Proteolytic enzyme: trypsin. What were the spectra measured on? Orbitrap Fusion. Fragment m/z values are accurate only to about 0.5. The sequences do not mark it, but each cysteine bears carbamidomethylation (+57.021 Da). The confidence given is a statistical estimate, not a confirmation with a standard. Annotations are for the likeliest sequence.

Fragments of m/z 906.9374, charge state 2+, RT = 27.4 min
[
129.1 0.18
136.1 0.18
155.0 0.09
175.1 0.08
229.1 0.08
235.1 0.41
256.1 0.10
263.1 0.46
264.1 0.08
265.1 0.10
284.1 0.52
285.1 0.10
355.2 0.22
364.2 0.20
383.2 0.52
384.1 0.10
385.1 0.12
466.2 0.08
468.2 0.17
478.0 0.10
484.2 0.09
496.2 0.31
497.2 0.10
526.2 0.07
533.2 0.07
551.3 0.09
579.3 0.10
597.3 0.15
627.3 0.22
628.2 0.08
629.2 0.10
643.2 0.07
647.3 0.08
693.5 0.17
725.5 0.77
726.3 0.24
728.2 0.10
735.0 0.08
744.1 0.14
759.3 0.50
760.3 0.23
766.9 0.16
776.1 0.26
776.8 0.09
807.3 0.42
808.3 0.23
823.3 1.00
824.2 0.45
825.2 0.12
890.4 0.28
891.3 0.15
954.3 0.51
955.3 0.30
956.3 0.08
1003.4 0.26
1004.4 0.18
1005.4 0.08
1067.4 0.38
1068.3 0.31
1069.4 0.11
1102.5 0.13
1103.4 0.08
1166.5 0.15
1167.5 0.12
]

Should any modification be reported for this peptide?
Yes, oxidation on M15.

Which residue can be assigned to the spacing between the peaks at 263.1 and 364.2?
Here the gap is 101.1, a match for threonine (T) with its residue mass of 101.0.

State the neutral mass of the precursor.
Mass (neutral) 1811.860 Da, computed as (m/z − 1.00728) × 2.

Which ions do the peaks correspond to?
{"y1": 175.1, "y4": 526.2, "y5": 597.3, "y6": 726.3, "y7": 823.3, "y8": 954.3, "y9": 1067.4, "y10": 1166.5, "y13 2+": 725.5, "y14 2+": 776.1, "b2": 263.1, "b3": 364.2, "b6": 647.3, "y5-H2O": 579.3, "b6-H2O": 629.2, "b7-H2O": 728.2, "a2": 235.1, "imm Y": 136.1, "y7 isotope": 824.2, "y8 isotope": 955.3, "y9 isotope": 1068.3, "y10 isotope": 1167.5}

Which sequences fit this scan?
1) VYTPGEVLMPEAGFM(ox)R [99%]

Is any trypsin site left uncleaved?
There are none.

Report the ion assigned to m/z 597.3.
Assignment for m/z 597.3: y5, i.e. the last 5 residues (AGFMR), charge 1+.